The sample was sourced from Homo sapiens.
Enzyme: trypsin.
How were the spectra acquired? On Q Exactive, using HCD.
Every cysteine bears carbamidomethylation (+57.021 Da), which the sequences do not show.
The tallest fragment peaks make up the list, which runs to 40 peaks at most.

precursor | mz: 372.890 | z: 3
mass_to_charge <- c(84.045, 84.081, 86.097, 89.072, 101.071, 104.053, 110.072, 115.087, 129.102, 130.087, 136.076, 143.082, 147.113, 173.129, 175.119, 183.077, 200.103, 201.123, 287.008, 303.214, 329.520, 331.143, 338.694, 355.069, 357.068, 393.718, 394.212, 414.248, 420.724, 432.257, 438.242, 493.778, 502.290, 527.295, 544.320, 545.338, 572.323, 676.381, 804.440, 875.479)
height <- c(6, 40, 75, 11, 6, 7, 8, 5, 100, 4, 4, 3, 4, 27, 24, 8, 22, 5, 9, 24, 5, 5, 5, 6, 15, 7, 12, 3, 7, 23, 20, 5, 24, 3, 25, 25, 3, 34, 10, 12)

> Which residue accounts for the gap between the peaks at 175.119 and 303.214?
Spacing 128.095 -> lysine (K), residue mass 128.095.

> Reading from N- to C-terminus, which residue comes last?
Arginine (R).

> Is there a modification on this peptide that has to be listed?
None to report.

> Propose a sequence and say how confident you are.
1. LKAQMIEKR | 99%

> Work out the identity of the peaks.
imm E-18 84.045 | imm K-17 84.081 | imm L/I 86.097 | imm Q 101.071 | imm M 104.053 | y(1) 175.119 | int. AQ 200.103 | y(2) 303.214 | int. AQM 331.143 | y(5)(2+) 338.694 | y(6)-18(2+) 393.718 | y(6)-17(2+) 394.212 | y(3)-18 414.248 | y(3) 432.257 | y(7)(2+) 438.242 | y(8)-17(2+) 493.778 | y(8)(2+) 502.290 | y(4) 545.338 | b(5) 572.323 | y(5) 676.381 | y(6) 804.440 | y(7) 875.479

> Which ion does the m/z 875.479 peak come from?
m/z 875.479 is y(7): the last 7 residues (AQMIEKR), charge 1+.

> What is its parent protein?
Spectrin alpha chain, non-erythrocytic 1 (SPTAN1, Q13813), residues 1536 to 1544.

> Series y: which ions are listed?
y1, y2, y3, y4, y5, y6, y7 and y8.